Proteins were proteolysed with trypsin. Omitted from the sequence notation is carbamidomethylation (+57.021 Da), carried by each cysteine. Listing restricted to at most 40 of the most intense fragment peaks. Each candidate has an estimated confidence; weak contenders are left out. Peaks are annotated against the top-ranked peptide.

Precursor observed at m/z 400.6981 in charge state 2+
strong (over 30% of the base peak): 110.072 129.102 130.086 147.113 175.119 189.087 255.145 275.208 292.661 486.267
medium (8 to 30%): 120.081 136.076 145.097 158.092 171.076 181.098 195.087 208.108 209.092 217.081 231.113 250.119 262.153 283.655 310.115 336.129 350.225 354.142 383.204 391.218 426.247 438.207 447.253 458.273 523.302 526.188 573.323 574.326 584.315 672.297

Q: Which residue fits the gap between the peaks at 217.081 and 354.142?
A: With a residue mass of 137.059, histidine (H) matches the gap of 137.061.

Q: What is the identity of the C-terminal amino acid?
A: K = lysine.

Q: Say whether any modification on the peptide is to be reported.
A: No reportable modification.

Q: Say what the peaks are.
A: 147.113 is y1 | 275.208 is y2 | 447.253 is y4 | 584.315 is y5 | 292.661 is y5++ | 217.081 is b2 | 354.142 is b3 | 526.188 is b5 | 129.102 is y1-H2O | 130.086 is y1-NH3 | 283.655 is y5-H2O++ | 336.129 is b3-H2O | 189.087 is a2 | 195.087 is int. HG | 310.115 is int. HGD | 438.207 is int. HGDK | 110.072 is imm. H

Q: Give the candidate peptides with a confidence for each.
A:
#1 SEHGDKK, probability 90%

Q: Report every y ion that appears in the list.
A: y1, y2, y4 and y5.

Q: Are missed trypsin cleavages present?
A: 1 missed, following K6.

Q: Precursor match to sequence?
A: -1.0 ppm, based on a calculated m/z of 400.6985.

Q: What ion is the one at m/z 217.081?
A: The peak at m/z 217.081 is the ion b2, which here means the first 2 residues (SE), charge 1+.